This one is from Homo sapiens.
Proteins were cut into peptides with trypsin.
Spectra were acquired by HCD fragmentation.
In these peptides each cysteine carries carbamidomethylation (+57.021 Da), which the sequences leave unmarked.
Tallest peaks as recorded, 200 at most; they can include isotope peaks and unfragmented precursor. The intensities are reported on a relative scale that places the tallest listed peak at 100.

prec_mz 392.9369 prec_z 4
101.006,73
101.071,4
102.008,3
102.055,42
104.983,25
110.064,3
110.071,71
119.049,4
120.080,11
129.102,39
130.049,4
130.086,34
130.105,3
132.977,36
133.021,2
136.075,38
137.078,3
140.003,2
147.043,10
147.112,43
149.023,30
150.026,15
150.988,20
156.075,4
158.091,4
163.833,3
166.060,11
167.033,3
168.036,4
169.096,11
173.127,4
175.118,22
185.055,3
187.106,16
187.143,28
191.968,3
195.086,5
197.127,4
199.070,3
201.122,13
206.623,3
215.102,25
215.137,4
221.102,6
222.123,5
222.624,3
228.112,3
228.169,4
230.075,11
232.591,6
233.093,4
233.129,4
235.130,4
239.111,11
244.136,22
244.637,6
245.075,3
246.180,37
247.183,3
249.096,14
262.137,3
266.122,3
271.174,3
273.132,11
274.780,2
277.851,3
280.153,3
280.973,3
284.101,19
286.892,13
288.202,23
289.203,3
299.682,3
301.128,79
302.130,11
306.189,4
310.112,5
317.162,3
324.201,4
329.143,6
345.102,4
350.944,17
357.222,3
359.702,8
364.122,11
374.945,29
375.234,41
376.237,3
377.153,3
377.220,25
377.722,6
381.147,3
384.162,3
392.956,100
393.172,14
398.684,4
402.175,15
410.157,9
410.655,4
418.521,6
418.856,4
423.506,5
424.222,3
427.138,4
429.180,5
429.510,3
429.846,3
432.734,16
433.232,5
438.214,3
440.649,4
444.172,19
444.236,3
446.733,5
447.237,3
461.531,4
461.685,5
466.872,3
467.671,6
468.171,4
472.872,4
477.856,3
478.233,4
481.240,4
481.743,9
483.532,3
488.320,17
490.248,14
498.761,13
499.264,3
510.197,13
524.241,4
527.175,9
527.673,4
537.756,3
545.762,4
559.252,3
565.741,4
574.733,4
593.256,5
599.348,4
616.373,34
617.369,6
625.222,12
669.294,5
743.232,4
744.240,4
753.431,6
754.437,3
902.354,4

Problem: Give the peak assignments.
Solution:
175.12 → y1
288.20 → y2
375.23 → y3
488.32 → y4
616.37 → y5
753.43 → y6
377.22 → y6²⁺
498.76 → y8²⁺
215.10 → b2
329.14 → b3
444.17 → b4
158.09 → y1-NH3
271.17 → y2-NH3
357.22 → y3-H2O
599.35 → y5-NH3
299.68 → y5-H2O²⁺
432.73 → y7-H2O²⁺
490.25 → y8-NH3²⁺
427.14 → b4-NH3
187.11 → a2
345.10 → internal DND
381.15 → internal NEH
101.07 → imm Q
102.06 → imm E
110.07 → imm H
289.20 → y2 13C
376.24 → y3 13C
377.72 → y6²⁺ 13C
433.23 → y7-H2O²⁺ 13C
499.26 → y8²⁺ 13C
754.44 → y6 13C

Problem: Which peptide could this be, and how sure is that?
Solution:
- VDNDENEHQLSLR (confidence 99%)

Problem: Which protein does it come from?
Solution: Nucleophosmin (NPM1, P06748), residues 33 to 45.